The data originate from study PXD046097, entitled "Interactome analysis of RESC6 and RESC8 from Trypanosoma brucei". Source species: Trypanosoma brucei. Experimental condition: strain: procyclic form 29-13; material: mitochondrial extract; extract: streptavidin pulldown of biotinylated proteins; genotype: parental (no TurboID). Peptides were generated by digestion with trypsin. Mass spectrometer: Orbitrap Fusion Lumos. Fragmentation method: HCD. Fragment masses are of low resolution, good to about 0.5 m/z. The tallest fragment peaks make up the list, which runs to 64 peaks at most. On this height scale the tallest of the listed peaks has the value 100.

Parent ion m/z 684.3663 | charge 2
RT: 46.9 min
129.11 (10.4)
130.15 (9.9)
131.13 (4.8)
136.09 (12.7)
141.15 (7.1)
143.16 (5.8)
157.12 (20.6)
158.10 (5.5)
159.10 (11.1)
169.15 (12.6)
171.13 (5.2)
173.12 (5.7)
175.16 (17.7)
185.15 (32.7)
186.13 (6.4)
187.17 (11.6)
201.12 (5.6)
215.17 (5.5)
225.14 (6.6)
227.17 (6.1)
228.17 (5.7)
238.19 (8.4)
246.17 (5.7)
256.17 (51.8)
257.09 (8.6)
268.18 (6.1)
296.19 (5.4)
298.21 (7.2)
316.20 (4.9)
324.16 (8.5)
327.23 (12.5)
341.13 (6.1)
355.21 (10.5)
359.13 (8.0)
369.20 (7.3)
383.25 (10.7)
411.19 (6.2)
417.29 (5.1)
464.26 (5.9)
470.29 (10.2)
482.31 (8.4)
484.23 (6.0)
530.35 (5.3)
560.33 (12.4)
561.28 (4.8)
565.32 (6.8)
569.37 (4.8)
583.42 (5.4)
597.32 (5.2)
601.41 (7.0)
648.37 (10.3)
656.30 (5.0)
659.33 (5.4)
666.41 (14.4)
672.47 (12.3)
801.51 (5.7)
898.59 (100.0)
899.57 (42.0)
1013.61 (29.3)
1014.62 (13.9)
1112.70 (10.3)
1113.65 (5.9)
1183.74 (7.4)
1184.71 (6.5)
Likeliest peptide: SPAVDPEAAIIER (prob. 0.99)
Chemical formula: C59H98N16O21
Precursor error: +6.4 ppm
From protein: MORN repeat-containing protein 3 (Tb10.61.2100, Q388E6)
Protein positions: 416-428
Taxon: Trypanosoma brucei
Measured neutral mass: 1366.718 Da
Order not fixed by the main ion series: S1-P2, I11-E12
Peak assignments: 898.59 (y(8)), 256.17 (b(3)), 899.57 (y(8) iso1), 185.15 (b(2)), 1013.61 (y(9)), 157.12 (a(2) or y(1)-18), 175.16 (y(1)), 1014.62 (y(9) iso1), 327.23 (a(4)), 672.47 (y(6)), 355.21 (b(4)), 1112.70 (y(10)), 470.29 (b(5)), 238.19 (b(3)-18), 1183.74 (y(11)), 601.41 (y(5)), 1184.71 (y(11) iso1), 1113.65 (y(10) iso1), 801.51 (y(7)), 530.35 (y(4)), 417.29 (y(3))